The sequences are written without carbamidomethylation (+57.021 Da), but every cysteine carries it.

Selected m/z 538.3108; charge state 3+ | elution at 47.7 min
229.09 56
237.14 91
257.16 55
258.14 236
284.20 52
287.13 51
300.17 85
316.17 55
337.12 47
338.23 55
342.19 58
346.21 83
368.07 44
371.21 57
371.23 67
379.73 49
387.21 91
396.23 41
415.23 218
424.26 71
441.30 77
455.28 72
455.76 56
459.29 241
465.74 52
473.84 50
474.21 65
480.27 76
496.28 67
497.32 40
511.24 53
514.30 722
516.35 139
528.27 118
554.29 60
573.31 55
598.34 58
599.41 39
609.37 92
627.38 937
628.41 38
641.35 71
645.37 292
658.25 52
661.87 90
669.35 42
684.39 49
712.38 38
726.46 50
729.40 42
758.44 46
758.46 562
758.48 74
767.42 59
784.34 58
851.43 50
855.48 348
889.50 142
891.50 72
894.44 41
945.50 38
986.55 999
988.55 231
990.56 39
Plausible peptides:
- KQSAVIPMLWLAQK: very strong, 99%
Molecular formula: C75H125N19O18S | Calculated monoisotopic mass: 1611.9171 Da | Mass error: -4.0 ppm | Bonds covered: 9 of 13 | Source protein: NADH-quinone oxidoreductase chain E (nuoE, A0A0H3C808) | Organism: Caulobacter vibrioides | Order taken from the database: K1-Q2, S3-A4, A12-K14
Annotation: 346.21 -> y3, 459.29 -> y4, 645.37 -> y5, 758.46 -> y6, 379.73 -> y6++, 889.50 -> y7, 986.55 -> y8, 257.16 -> b2, 415.23 -> b4, 514.30 -> b5, 627.38 -> b6, 855.48 -> b8, 258.14 -> y2-NH3, 371.21 -> y6-NH3++, 496.28 -> b5-H2O, 609.37 -> b6-H2O, 284.20 -> AVI internal, 371.23 -> SAVI internal, 528.27 -> PMLW internal, 641.35 -> PMLWL internal, 712.38 -> PMLWLA internal

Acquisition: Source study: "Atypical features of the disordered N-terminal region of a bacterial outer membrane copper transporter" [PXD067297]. Sample source (organism): Caulobacter vibrioides NA1000. Conditions of this sample: strain: NA1000; medium: PYE. Proteins were subjected to digestion with trypsin. The instrument used was timsTOF Pro.